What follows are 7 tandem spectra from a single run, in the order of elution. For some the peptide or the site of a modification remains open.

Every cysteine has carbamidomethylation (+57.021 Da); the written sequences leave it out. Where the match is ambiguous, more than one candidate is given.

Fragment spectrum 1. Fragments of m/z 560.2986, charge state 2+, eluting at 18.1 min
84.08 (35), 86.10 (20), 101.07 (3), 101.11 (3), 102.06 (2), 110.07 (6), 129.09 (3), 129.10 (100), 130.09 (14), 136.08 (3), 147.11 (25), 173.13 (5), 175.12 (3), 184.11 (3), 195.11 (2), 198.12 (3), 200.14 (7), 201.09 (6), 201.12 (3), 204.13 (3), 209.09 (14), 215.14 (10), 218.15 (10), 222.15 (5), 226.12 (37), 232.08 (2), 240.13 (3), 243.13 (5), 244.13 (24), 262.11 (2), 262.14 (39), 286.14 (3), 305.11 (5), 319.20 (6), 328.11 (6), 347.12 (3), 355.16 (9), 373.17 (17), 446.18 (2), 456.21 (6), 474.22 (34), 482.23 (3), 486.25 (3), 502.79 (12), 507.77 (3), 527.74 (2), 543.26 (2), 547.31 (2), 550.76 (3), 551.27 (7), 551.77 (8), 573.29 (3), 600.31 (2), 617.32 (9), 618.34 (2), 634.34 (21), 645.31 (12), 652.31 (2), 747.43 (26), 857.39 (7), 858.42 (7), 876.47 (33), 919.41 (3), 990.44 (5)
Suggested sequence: DKEISS[+27.9949]LTAK (prob. 85%); or other (prob. 15%)
Share of listed intensity explained: 64%
Bond coverage: 8 of 9
Fragment matches:
| m/z | ion |
|---|---|
| 84.08 | imm. K-NH3 |
| 86.10 | imm. L/I |
| 101.11 | imm. K |
| 102.06 | imm. E |
| 129.10 | y1-H2O |
| 130.09 | y1-NH3 |
| 147.11 | y1 |
| 200.14 | y2-H2O |
| 201.12 | y2-NH3 |
| 215.14 | internal LT |
| 218.15 | y2 |
| 226.12 | b2-H2O |
| 243.13 | internal EI |
| 244.13 | b2 |
| 319.20 | y3 |
| 355.16 | b3-H2O |
| 373.17 | b3 |
| 486.25 | b4 |
| 502.79 | y9 2+ |
| 547.31 | y5 |
| 573.29 | b5 |
| 634.34 | y6 |
| 747.43 | y7 |
| 876.47 | y8 |

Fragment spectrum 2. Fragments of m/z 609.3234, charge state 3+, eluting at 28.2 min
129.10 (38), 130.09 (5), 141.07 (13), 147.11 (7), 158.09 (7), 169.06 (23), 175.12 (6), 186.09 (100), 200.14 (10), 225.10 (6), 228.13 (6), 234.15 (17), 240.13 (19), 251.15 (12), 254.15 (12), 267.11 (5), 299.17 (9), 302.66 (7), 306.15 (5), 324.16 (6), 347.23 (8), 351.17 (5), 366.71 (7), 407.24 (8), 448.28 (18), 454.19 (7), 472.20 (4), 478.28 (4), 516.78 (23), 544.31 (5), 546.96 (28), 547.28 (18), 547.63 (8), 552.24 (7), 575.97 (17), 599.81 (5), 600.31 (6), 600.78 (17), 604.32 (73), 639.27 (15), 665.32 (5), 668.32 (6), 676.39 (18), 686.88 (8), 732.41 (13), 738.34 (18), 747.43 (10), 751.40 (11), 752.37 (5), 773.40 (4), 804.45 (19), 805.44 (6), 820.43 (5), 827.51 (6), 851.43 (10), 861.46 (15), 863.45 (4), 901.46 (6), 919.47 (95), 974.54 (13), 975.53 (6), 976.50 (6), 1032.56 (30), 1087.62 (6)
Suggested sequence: VSHEDAVILEKPQFGR selected as M+1 (prob. 99%)
Share of listed intensity explained: 32%
Bond coverage: 11 of 15
Fragment matches:
| m/z | ion |
|---|---|
| 158.09 | y1-NH3 |
| 175.12 | y1 |
| 302.66 | y5 2+ |
| 306.15 | b3-H2O |
| 324.16 | b3 |
| 366.71 | y6 2+ |
| 544.31 | y9 2+ |
| 546.96 | y14 3+ |
| 547.28 | b10 2+ |
| 575.97 | y15 3+ |
| 604.32 | y5 |
| 639.27 | b6 |
| 686.88 | y12 2+ |
| 732.41 | y6 |
| 738.34 | b7 |
| 751.40 | y13 2+ |
| 851.43 | b8 |
| 861.46 | y7 |
| 863.45 | y15 2+ |
| 974.54 | y8 |
| 1087.62 | y9 |

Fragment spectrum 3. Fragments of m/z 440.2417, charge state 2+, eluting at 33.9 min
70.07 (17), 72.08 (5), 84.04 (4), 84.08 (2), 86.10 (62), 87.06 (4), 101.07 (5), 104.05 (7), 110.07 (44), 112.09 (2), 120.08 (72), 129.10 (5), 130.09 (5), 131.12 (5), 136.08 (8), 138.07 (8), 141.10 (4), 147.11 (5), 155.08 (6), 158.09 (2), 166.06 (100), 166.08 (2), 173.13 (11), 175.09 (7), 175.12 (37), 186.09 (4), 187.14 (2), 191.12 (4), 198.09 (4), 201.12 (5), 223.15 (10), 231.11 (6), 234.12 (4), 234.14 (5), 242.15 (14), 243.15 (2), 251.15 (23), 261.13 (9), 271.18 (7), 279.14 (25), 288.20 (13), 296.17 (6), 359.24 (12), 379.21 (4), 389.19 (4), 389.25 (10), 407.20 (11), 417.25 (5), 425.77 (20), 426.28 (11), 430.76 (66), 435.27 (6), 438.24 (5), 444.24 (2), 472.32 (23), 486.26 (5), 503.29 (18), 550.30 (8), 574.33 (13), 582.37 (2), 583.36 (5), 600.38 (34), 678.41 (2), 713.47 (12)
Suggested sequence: QSLDFIR selected as M+1 (prob. 55%); or other (prob. 45%)
Fragment matches:
| m/z | ion |
|---|---|
| 84.04 | imm. Q-NH3 |
| 86.10 | imm. L/I |
| 101.07 | a1 |
| 112.09 | imm. R-NH3 |
| 120.08 | imm. F |
| 158.09 | y1-NH3 |
| 175.12 | y1 |
| 198.09 | b2-H2O |
| 271.18 | y2-NH3 |
| 288.20 | y2 |
| 435.27 | y3 |
| 550.30 | y4 |

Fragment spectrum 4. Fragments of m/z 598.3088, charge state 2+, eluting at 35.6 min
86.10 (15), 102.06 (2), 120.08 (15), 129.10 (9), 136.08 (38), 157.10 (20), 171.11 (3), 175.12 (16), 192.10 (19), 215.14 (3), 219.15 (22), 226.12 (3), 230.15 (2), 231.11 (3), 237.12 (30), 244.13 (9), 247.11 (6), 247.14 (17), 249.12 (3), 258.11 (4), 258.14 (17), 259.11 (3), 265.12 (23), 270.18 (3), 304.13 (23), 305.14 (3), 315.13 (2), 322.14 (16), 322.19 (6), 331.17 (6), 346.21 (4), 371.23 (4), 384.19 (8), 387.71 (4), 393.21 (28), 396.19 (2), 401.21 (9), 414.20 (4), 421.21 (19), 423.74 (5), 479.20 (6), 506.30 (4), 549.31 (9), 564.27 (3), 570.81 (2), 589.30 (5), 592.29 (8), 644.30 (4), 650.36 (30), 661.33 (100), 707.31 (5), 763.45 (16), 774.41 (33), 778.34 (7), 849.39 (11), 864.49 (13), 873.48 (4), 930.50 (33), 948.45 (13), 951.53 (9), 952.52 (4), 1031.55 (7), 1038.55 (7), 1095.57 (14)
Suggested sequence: FVVAADIGCSR selected as M+1 (prob. 90%)
Share of listed intensity explained: 18%
Bond coverage: 7 of 10
Fragment matches:
| m/z | ion |
|---|---|
| 86.10 | imm. L/I |
| 120.08 | imm. F |
| 175.12 | y1 |
| 219.15 | a2 |
| 247.14 | b2 |
| 346.21 | b3 |
| 479.20 | y4 |
| 592.29 | y5 |
| 707.31 | y6 |
| 778.34 | y7 |
| 849.39 | y8 |
| 948.45 | y9 |

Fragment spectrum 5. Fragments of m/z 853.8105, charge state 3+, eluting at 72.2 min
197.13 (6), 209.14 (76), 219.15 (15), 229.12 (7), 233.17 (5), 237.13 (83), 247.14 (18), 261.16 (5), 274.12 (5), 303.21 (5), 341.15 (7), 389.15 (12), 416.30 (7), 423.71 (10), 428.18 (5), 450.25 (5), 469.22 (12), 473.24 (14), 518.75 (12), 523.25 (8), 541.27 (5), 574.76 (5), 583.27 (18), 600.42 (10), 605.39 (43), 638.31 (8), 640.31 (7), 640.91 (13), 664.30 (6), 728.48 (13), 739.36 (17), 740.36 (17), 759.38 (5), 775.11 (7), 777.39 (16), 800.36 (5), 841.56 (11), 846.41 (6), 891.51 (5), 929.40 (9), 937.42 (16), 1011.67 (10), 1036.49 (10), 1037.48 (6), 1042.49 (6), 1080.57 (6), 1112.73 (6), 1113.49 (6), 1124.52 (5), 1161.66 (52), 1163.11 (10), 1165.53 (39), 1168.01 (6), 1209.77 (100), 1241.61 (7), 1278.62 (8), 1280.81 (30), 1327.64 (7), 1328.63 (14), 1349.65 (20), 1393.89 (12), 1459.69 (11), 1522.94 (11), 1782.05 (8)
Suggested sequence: HVPENSICVEIAPTGLLQAILKR selected as M+1 (prob. 99%)
Share of listed intensity explained: 74%
Bond coverage: 15 of 22
Fragment matches:
| m/z | ion |
|---|---|
| 197.13 | internal VP |
| 209.14 | a2 |
| 229.12 | internal VE |
| 237.13 | b2 |
| 303.21 | y2 |
| 341.15 | internal PEN |
| 389.15 | internal CVE |
| 416.30 | y3 |
| 428.18 | internal PENS |
| 469.22 | b8 2+ |
| 518.75 | b9 2+ |
| 541.27 | internal PENSI |
| 574.76 | b10-NH3 2+ |
| 583.27 | b10 2+ |
| 600.42 | y5 |
| 605.39 | y11 2+ |
| 640.91 | y12 2+ |
| 664.30 | b6 |
| 728.48 | y6 |
| 759.38 | b7-H2O |
| 777.39 | b7 |
| 841.56 | y7 |
| 937.42 | b8 |
| 1011.67 | y9 |
| 1036.49 | b9 |
| 1112.73 | y10 |
| 1161.66 | y21 2+ |
| 1165.53 | b10 |
| 1209.77 | y11 |
| 1278.62 | b11 |
| 1280.81 | y12 |
| 1349.65 | b12 |
| 1393.89 | y13 |
| 1522.94 | y14 |
| 1782.05 | y16 |

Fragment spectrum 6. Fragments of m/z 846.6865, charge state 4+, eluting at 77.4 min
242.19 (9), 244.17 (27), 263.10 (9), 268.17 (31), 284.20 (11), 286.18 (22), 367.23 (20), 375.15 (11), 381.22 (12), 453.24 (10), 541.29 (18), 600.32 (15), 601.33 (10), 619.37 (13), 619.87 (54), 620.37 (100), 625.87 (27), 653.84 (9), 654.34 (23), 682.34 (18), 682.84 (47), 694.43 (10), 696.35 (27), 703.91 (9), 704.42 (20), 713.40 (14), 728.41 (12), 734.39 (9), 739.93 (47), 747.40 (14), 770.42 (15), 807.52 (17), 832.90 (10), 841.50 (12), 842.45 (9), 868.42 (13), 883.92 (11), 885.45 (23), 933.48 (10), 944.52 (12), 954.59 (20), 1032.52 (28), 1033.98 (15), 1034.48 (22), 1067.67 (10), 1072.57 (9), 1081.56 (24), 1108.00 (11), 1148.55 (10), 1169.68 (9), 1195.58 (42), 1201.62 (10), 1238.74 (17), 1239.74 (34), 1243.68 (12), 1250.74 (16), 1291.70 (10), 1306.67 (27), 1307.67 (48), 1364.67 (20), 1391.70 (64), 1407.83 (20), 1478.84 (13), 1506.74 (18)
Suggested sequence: LLKPGGQLFLTFGDETSADPVYFDFLEHPK selected as M+2 (prob. 90%)
Share of listed intensity explained: 33%
Bond coverage: 14 of 29
Fragment matches:
| m/z | ion |
|---|---|
| 244.17 | y2 |
| 375.15 | internal TSAD |
| 381.22 | y3 |
| 600.32 | internal PGGQLF |
| 694.43 | b7 |
| 696.35 | y11 2+ |
| 770.42 | y6 |
| 807.52 | b8 |
| 832.90 | y14 2+ |
| 868.42 | y7-NH3 |
| 885.45 | y7 |
| 954.59 | b9 |
| 1032.52 | y8 |
| 1033.98 | y18 2+ |
| 1034.48 | y18 2+ iso1 |
| 1067.67 | b10 |
| 1195.58 | y9 |
| 1306.67 | b24 2+ |
| 1391.70 | y11 |
| 1506.74 | y12 |

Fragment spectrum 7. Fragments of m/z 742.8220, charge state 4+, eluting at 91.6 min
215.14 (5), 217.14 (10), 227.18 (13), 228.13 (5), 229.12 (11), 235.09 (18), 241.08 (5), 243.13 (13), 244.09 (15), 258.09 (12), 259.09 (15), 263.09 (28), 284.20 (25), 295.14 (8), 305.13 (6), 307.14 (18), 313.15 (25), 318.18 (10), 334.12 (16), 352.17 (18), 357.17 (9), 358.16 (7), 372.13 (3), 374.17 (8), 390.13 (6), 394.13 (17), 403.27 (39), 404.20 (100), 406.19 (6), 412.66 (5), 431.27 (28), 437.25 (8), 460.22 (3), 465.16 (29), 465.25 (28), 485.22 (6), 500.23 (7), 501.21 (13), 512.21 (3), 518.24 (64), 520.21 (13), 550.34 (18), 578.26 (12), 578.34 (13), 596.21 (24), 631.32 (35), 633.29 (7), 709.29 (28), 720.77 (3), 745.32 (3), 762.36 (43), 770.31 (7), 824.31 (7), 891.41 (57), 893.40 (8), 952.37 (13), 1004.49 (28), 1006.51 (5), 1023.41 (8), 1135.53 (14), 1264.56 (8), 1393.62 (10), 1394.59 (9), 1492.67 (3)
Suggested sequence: MMMAMIDQACSSTVEEM[+15.9949]LEMLNPCK selected as M+2 (prob. 90%)
Share of listed intensity explained: 63%
Bond coverage: 14 of 24
Fragment matches:
| m/z | ion |
|---|---|
| 215.14 | internal LE-CO |
| 228.13 | internal LN |
| 229.12 | internal ID |
| 235.09 | a2 |
| 241.08 | internal EE-H2O |
| 243.13 | internal LE |
| 244.09 | internal DQ |
| 258.09 | internal PC |
| 259.09 | internal EE |
| 263.09 | b2 |
| 307.14 | y2 |
| 334.12 | internal MMA |
| 357.17 | internal IDQ |
| 358.16 | internal VEE |
| 372.13 | internal NPC |
| 374.17 | internal LEM |
| 394.13 | b3 |
| 404.20 | y3 |
| 465.16 | b4 |
| 485.22 | internal LNPC |
| 500.23 | y4-H2O |
| 501.21 | y4-NH3 |
| 518.24 | y4 |
| 596.21 | b5 |
| 631.32 | y5 |
| 709.29 | b6 |
| 762.36 | y6 |
| 891.41 | y7 |
| 952.37 | b8 |
| 1004.49 | y8 |
| 1023.41 | b9 |

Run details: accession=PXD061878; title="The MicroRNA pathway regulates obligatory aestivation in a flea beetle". The biological material was derived from Psylliodes chrysocephalus. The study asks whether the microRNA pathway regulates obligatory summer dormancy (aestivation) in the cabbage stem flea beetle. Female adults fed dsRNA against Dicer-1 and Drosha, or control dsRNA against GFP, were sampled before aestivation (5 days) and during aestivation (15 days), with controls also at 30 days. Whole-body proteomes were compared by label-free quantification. Recorded for this sample: material: whole body, adult females (pool of 4). Proteins were subjected to digestion with trypsin. The peptide ions were fragmented by HCD; the mass spectrometer was Q Exactive.